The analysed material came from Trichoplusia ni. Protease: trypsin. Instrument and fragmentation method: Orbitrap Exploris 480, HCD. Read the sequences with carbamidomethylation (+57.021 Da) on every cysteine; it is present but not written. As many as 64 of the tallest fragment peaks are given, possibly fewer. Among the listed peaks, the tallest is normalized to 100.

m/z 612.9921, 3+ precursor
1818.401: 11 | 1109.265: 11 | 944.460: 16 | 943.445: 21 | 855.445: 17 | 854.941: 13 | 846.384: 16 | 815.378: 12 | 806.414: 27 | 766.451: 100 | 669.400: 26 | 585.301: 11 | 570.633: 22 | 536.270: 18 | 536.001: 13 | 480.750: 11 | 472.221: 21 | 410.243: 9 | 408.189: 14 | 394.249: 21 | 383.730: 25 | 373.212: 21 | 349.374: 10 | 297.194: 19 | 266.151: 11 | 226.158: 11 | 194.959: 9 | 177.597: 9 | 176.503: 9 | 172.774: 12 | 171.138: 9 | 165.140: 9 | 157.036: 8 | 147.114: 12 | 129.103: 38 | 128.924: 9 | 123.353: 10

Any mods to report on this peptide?
Modifications to report: none.

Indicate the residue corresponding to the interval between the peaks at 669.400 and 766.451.
The gap amounts to 97.051; the matching residue is proline (P) at residue mass 97.053.

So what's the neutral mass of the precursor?
Taking the proton mass 1.00728 off the m/z and then multiplying by 3 gives 1835.954 Da.

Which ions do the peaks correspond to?
y(1) at 147.114; y(3) at 373.212; y(6) at 669.400; y(7) at 766.451; y(7)^2 at 383.730; y(15)^2 at 854.941; b(2) at 226.158; b(7) at 806.414; b(9)^2 at 536.270; y(1)-18 at 129.103; internal-PPA at 266.151; internal-PAK at 297.194; internal-PPAK at 394.249; y(15)^2+i at 855.445

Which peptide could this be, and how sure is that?
1) KPPEEPQHQPPAKPEK - very high, 99%